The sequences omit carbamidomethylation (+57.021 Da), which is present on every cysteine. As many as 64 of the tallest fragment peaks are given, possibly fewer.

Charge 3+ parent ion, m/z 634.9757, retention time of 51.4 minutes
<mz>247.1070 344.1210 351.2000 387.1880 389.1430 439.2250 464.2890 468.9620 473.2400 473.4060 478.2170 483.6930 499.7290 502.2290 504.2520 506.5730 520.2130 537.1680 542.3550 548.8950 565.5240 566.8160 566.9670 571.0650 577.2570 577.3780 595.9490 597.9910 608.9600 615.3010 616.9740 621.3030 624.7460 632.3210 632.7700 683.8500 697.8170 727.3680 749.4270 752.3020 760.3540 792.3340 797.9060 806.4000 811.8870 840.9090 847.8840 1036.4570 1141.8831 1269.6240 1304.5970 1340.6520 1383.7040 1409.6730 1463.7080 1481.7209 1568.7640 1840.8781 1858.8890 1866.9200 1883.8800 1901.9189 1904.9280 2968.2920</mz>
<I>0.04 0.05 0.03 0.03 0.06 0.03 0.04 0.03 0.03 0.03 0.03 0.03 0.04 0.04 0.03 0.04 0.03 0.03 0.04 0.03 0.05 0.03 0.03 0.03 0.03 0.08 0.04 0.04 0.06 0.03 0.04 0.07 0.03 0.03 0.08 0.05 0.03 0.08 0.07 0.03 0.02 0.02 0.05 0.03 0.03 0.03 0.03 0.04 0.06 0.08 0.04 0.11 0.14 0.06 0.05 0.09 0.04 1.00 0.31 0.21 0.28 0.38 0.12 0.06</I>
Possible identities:
#1 QYNLDLPNTAGDILFGK + an aluminium ion in place of three protons (+23.958 Da) (site open) (0.40)
Neutral mass: 1901.905 Da
Labelled peaks: 351.2000 [y3]; 387.1880 [y7^2+]; 389.1430 [b3-17]; 464.2890 [y4]; 473.2400 [y9^2+]; 502.2290 [b4-17]; 577.3780 [y5]; 806.4000 [y15^2+]; 1269.6240 [y12]

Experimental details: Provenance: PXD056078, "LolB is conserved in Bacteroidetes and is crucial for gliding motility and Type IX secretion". This one is from Flavobacterium johnsoniae. Protease for the digest: trypsin. Instrument | timsTOF Pro.